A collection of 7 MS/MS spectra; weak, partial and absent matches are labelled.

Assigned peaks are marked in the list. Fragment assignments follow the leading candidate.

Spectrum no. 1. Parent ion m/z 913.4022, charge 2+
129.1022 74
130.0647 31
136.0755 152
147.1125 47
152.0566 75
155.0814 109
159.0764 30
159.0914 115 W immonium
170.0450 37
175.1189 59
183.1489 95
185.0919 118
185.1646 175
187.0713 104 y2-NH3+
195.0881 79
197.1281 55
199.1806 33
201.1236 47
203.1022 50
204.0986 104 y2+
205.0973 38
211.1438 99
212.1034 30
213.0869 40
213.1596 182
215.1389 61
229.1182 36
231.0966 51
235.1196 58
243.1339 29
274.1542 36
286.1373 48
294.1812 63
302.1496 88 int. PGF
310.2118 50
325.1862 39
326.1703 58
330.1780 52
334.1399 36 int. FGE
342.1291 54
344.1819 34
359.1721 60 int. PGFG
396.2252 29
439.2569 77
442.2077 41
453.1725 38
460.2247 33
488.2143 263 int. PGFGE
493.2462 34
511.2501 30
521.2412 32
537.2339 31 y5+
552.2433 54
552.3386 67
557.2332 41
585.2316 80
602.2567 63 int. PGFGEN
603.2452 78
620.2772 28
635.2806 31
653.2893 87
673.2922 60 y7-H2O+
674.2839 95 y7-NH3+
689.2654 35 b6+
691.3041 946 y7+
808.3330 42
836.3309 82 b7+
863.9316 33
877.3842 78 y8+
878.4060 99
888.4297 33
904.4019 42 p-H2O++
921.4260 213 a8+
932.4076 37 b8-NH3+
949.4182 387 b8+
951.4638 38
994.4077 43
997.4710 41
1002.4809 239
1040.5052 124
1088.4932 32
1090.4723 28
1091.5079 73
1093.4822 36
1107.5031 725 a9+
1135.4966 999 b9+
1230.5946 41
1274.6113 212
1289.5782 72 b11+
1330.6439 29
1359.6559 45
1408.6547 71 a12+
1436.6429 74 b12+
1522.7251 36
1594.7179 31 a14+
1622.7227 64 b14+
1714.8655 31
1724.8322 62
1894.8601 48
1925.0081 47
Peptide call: RDEAGC(+57.02)FLWPGFGENA
P(correct): 90%
Modified residues: carbamidomethylation on C6; Molecular formula: C81H112N22O25S; Matched intensity: 52%; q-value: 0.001; Peptide ends: one end was not made by the enzyme; Residues whose order the peaks leave open: R1-C6, P10-G11, G13-E14, N15-A16

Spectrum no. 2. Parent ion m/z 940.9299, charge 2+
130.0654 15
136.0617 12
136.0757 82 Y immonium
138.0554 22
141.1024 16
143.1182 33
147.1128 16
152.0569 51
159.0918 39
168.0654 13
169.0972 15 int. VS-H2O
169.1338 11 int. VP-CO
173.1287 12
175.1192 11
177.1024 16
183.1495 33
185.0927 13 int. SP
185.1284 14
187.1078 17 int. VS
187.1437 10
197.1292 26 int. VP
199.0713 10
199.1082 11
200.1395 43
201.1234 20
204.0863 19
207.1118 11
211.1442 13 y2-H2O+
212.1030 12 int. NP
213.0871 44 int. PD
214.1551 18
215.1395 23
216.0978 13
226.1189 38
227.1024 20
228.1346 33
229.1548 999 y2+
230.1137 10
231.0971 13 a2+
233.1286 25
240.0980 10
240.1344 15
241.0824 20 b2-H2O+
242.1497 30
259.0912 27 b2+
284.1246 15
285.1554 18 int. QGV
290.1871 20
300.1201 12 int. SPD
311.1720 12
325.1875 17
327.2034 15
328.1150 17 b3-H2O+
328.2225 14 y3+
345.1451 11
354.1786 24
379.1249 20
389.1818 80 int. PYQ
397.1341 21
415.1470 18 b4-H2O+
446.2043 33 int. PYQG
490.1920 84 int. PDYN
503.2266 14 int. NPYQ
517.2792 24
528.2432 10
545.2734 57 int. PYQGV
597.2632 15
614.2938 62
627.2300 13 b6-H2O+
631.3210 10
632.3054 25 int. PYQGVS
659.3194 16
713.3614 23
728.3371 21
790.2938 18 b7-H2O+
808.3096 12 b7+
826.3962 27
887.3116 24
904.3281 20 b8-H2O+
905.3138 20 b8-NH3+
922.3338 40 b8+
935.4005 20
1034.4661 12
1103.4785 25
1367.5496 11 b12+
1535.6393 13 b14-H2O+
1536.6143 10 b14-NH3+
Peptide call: EESSPDYNPYQGVSVPL
P(correct): 90%
Modified residues: none; Molecular formula: C83H121N19O31; Matched intensity: 62%; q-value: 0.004; Peptide ends: one end was not made by the enzyme; Residues whose order the peaks leave open: S3-Y7, P9-G12, V13-S14, P16-L17

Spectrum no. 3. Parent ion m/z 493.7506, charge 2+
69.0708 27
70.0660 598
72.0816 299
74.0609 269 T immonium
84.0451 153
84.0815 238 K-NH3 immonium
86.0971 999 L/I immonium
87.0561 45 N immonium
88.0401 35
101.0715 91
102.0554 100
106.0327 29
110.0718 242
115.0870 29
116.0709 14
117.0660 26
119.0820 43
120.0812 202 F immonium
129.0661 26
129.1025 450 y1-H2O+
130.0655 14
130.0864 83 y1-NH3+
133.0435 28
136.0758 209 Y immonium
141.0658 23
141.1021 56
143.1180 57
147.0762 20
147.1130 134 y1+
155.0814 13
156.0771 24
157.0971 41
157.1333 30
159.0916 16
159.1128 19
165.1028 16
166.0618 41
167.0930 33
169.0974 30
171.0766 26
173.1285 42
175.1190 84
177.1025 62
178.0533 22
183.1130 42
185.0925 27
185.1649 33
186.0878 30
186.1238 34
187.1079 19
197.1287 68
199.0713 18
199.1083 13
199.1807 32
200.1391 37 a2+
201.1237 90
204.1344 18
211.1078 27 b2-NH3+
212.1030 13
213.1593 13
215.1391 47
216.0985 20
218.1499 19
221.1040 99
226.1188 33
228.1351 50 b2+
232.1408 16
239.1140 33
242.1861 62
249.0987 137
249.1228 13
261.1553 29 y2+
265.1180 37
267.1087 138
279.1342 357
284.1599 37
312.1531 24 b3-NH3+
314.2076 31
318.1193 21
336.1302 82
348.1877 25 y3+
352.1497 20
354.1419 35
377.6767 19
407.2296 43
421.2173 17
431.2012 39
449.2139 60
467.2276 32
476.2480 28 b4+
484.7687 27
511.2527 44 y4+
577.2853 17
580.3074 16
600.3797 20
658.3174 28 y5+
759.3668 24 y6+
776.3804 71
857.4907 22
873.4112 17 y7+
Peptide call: INTFYSNK
P(correct): 95%
Modified residues: none; Molecular formula: C45H67N11O14; Matched intensity: 40%; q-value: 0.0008; Peptide ends: one end was not made by the enzyme; Residues whose order the peaks leave open: none

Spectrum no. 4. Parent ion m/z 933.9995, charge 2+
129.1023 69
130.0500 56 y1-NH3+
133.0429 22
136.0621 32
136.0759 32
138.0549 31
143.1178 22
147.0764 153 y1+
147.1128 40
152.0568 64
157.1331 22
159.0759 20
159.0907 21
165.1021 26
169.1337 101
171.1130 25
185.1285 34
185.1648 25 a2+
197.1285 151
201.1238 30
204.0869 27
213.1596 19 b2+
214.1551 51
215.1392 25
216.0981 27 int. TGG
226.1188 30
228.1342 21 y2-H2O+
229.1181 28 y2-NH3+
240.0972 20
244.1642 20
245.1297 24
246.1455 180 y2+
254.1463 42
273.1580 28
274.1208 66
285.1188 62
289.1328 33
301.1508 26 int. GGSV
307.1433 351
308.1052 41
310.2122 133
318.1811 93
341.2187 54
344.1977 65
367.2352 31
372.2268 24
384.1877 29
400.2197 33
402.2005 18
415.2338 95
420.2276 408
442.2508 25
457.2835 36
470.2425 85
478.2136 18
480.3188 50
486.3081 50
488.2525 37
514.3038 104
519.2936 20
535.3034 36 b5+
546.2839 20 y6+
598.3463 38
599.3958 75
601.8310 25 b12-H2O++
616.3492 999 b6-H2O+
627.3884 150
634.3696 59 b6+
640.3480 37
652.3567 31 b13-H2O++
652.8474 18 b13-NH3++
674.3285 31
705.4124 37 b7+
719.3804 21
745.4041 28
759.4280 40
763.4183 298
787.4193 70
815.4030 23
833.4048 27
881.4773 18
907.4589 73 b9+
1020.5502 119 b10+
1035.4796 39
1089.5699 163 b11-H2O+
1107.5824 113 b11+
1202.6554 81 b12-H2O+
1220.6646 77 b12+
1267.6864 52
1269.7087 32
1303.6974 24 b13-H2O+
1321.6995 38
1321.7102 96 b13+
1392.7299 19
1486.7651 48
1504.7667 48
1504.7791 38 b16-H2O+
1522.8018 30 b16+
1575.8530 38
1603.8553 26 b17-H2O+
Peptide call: LVANHVASDISLTGGSVVQ
P(correct): 99%
Modified residues: none; Molecular formula: C80H135N23O28; Matched intensity: 39%; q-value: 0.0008; Peptide ends: one end was not made by the enzyme; Residues whose order the peaks leave open: L1-V2, A3-H5, S8-D9, G14-S16

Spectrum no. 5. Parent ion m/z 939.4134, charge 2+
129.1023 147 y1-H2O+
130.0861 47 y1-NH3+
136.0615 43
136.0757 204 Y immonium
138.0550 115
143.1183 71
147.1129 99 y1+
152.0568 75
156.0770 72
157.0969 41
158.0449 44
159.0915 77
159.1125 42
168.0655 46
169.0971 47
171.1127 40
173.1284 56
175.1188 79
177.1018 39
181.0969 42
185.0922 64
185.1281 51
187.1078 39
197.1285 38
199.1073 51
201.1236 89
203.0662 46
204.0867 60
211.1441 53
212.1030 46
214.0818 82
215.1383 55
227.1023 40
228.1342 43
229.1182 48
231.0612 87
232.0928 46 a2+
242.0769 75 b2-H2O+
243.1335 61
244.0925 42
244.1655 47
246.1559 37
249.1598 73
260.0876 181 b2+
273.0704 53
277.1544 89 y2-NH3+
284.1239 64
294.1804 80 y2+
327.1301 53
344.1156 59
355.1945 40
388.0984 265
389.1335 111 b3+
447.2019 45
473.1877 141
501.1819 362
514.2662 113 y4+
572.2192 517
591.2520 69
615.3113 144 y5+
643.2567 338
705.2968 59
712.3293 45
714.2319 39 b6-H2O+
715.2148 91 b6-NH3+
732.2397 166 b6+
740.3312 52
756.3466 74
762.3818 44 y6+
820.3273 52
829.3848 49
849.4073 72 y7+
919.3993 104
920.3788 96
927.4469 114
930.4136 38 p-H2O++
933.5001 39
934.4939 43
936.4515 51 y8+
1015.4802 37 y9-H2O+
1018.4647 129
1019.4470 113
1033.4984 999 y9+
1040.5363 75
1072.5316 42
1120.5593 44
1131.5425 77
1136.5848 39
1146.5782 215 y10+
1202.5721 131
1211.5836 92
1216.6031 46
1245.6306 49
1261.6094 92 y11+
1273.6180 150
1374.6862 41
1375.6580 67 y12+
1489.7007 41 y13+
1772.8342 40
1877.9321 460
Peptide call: (+57.02)-SDENNDLPSSFTGYFK
P(correct): 65%
Close rivals: SD(+57.02)ENNDLPSSFTGYFK [5%]; something unlisted [30%]
Same sequence; the site is what is uncertain.

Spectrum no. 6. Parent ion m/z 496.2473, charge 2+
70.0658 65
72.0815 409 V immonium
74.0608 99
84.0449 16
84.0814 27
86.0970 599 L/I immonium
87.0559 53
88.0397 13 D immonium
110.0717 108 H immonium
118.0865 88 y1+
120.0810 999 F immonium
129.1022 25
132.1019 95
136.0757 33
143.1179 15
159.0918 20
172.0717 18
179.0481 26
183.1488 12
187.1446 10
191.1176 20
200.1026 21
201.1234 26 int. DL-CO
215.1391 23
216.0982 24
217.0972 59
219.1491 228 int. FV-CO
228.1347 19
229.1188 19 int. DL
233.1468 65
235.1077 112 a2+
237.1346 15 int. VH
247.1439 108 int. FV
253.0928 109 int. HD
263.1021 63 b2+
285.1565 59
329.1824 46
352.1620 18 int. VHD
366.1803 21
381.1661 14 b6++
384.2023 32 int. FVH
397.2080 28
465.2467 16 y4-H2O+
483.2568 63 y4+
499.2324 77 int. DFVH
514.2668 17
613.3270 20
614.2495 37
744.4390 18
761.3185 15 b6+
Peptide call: FDFVHDLV
P(correct): 30%
Close rivals: something unlisted [70%]

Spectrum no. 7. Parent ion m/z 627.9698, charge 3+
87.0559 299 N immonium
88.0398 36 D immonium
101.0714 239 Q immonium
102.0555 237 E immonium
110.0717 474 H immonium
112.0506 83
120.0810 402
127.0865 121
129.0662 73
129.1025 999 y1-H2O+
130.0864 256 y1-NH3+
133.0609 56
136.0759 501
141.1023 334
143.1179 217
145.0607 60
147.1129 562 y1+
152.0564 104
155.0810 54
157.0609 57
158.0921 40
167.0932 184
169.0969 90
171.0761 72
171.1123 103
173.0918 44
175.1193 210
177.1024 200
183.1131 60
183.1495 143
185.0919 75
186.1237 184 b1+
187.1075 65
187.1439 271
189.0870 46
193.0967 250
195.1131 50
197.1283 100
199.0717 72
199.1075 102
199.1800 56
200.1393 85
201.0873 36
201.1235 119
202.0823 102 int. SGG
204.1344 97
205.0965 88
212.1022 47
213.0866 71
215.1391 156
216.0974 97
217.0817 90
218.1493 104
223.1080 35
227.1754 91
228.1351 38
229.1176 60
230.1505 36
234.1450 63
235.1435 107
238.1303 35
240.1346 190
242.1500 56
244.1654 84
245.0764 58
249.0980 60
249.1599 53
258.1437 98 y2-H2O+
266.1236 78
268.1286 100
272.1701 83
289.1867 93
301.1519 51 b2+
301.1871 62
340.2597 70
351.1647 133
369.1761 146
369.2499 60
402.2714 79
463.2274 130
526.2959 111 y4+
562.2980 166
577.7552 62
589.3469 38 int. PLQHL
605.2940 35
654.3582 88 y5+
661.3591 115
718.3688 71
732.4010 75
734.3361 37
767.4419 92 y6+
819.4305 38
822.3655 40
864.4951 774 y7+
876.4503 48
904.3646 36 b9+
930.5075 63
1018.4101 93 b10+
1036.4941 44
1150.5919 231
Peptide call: (+57.02)-KDEESGGGSNPLQHLEK
P(correct): 20%
Close rivals: K(+57.02)DEESGGGSNPLQHLEK [15%]; something unlisted [65%]
Same sequence; the site is what is uncertain.

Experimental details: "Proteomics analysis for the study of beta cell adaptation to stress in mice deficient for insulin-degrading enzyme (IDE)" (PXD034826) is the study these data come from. organism=Mus musculus. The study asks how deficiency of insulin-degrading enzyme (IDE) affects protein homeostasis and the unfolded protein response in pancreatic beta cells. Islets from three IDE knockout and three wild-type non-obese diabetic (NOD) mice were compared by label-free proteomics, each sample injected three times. The sample was digested using trypsin. MS instrument: timsTOF. Processing: isotope clusters collapsed and converted to charge 1; other peaks left as measured.